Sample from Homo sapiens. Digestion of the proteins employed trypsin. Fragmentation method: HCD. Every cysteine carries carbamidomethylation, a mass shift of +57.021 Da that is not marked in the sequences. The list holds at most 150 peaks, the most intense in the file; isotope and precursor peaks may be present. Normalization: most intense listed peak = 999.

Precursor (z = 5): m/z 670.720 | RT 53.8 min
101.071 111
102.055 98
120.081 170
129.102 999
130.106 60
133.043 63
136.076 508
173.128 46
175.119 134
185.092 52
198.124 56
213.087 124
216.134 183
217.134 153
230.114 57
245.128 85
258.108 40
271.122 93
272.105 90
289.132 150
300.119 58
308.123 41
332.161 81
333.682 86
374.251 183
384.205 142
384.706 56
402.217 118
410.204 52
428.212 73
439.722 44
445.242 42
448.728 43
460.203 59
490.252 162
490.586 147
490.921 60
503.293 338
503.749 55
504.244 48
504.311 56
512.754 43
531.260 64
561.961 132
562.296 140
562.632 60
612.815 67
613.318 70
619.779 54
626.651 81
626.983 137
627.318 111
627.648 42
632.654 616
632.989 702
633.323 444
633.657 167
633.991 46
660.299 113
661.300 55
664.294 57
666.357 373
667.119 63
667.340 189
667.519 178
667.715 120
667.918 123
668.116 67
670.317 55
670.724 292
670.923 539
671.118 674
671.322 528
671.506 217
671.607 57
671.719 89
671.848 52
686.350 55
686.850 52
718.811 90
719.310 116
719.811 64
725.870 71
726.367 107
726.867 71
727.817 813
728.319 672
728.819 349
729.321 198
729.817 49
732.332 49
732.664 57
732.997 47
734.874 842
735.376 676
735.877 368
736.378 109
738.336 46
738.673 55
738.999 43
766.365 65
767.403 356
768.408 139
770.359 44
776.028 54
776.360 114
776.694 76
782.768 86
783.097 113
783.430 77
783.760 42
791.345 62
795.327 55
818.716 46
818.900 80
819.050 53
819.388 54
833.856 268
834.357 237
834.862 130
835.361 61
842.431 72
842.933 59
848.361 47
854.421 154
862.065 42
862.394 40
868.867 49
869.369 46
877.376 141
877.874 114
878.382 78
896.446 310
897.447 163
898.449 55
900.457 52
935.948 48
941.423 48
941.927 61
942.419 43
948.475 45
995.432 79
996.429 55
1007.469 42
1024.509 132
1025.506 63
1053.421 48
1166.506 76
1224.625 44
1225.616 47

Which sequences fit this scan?
  CKLEEMGFKDTDPDSKPFSLQETYEAKR	firm, 98%

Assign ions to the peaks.
101.07 = imm Q, 102.06 = imm E, 120.08 = imm F, 133.04 = a1, 136.08 = imm Y, 175.12 = y1, 185.09 = int DP-CO, 198.12 = int SK-H2O, 213.09 = int DP, 216.13 = int SK, 217.13 = int PF-CO, 230.11 = int QE-CO, 245.13 = int PF, 258.11 = int QE, 271.12 = b2-H2O, 272.11 = b2-NH3, 289.13 = b2, 300.12 = int PDS, 332.16 = int PFS, 333.68 = y5 2+, 374.25 = y3, 384.21 = y6 2+, 384.71 = y6 2+ isotope, 402.22 = b3, 428.21 = int PDSK, 439.72 = y7-H2O 2+, 445.24 = int PFSL, 448.73 = y7 2+, 460.20 = int KDTD, 490.25 = y12 3+, 490.59 = y12 3+ isotope, 490.92 = y12 3+ 2nd isotope, 503.29 = y4, 503.75 = y8-H2O 2+, 504.24 = y8-NH3 2+, 512.75 = y8 2+, 531.26 = b4, 561.96 = y14 3+, 562.30 = y14 3+ isotope, 562.63 = y14 3+ 2nd isotope, 612.82 = y10 2+, 613.32 = y10 2+ isotope, 619.78 = b10 2+, 632.65 = y16 3+, 632.99 = y16 3+ isotope, 633.32 = y16 3+ 2nd isotope, 633.66 = y16 3+ 3rd isotope, 660.30 = b5, 661.30 = b5 isotope, 666.36 = y5, 667.12 = precursor-H2O 5+, 670.72 = precursor 5+, 670.92 = precursor 5+ isotope, 671.12 = precursor 5+ 2nd isotope, 671.32 = precursor 5+ 3rd isotope, 686.35 = y11 2+, 686.85 = y11 2+ isotope, 718.81 = b12-H2O 2+, 719.31 = b12-NH3 2+, 719.81 = b12-NH3 2+ isotope, 725.87 = y12-H2O 2+, 726.37 = y12-NH3 2+, 726.87 = y12-NH3 2+ isotope, 727.82 = b12 2+, 728.32 = b12 2+ isotope, 728.82 = b12 2+ 2nd isotope, 729.32 = b12 2+ 3rd isotope, 734.87 = y12 2+, 735.38 = y12 2+ isotope, 735.88 = y12 2+ 2nd isotope, 736.38 = y12 2+ 3rd isotope, 738.34 = b19 3+, 738.67 = b19 3+ isotope, 767.40 = y6, 768.41 = y6 isotope, 776.03 = b20 3+, 776.36 = b20 3+ isotope, 776.69 = b20 3+ 2nd isotope, 791.35 = b6, 818.72 = b21 3+, 819.05 = b21 3+ isotope, 819.39 = b21 3+ 2nd isotope, 833.86 = b14 2+, 834.36 = b14 2+ isotope, 834.86 = b14 2+ 2nd isotope, 835.36 = b14 2+ 3rd isotope, 842.43 = y14 2+, 842.93 = y14 2+ isotope, 848.36 = b7, 868.87 = b15-NH3 2+, 869.37 = b15-NH3 2+ isotope, 877.38 = b15 2+, 877.87 = b15 2+ isotope, 878.38 = b15 2+ 2nd isotope, 896.45 = y7, 897.45 = y7 isotope, 898.45 = y7 2nd isotope, 941.42 = b16 2+, 941.93 = b16 2+ isotope, 948.48 = y16 2+, 995.43 = b8, 996.43 = b8 isotope, 1007.47 = y8-NH3, 1024.51 = y8, 1025.51 = y8 isotope, 1224.63 = y10

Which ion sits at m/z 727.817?
The peak at m/z 727.817 is assigned to b12 2+, which represents the first 12 residues (CKLEEMGFKDTD), charge 2+.

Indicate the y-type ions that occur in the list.
y1, y3, y4, y5, y6, y7, y8, y10, y11, y12, y14 and y16.

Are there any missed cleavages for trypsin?
Total missed: 3 (after K2, K9 and K27).

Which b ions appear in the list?
b2, b3, b4, b5, b6, b7, b8, b10, b12, b14, b15, b16, b19, b20 and b21.